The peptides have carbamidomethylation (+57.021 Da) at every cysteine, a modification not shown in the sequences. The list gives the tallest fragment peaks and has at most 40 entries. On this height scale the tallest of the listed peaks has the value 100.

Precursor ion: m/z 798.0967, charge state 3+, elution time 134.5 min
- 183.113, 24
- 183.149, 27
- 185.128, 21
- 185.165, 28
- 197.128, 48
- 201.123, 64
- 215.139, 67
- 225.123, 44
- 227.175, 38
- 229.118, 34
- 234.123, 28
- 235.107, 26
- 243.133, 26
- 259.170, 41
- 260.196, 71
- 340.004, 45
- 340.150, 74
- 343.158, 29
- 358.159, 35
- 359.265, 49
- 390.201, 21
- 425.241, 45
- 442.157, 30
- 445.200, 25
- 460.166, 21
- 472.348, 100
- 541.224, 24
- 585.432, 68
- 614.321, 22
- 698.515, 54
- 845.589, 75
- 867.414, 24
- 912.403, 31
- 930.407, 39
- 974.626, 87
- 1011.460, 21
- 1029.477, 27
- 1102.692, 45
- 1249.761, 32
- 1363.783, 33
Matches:
  ELDIN[+0.9840]TDGAVNFQEFLILVIK	0.90
Molecular formula: C110H174N24O35
Monoisotopic mass: 2391.2573 Da
Mass error: +4.6 ppm
Bonds covered: 13 of 20
Species: Homo sapiens
Residues the ladder does not order: E1-L2, I4-A9, I20-K21
Marked peaks:
- 183.113, 24 = ?
- 183.149, 27 = ?
- 185.128, 21 = ?
- 185.165, 28 = ?
- 197.128, 48 = ?
- 201.123, 64 = internal LD-CO
- 215.139, 67 = a2
- 225.123, 44 = b2-H2O
- 227.175, 38 = internal LI
- 229.118, 34 = internal LD
- 234.123, 28 = ?
- 235.107, 26 = ?
- 243.133, 26 = b2
- 259.170, 41 = ?
- 260.196, 71 = y2
- 340.004, 45 = ?
- 340.150, 74 = b3-H2O
- 343.158, 29 = internal DGAV
- 358.159, 35 = b3
- 359.265, 49 = y3
- 390.201, 21 = internal EFL
- 425.241, 45 = ?
- 442.157, 30 = ?
- 445.200, 25 = ?
- 460.166, 21 = ?
- 472.348, 100 = y4
- 541.224, 24 = ?
- 585.432, 68 = y5
- 614.321, 22 = ?
- 698.515, 54 = y6
- 845.589, 75 = y7
- 867.414, 24 = ?
- 912.403, 31 = b9-H2O
- 930.407, 39 = b9
- 974.626, 87 = y8
- 1011.460, 21 = b10-H2O
- 1029.477, 27 = b10
- 1102.692, 45 = y9
- 1249.761, 32 = y10
- 1363.783, 33 = y11

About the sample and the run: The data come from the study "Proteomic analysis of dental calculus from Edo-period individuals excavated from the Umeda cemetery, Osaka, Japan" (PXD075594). Sample: Homo sapiens. Calculus (<10 mg) decalcified with EDTA (Tryps-IN protocol); EDTA supernatant and washed pellet fractions digested with trypsin and Lys-C, C18 StageTip cleanup; LC-MS/MS on Orbitrap Q Exactive Plus. The sample: material: dental calculus (archaeological). Proteins were digested with trypsin. Spectra from Q Exactive Plus, fragmentation method HCD.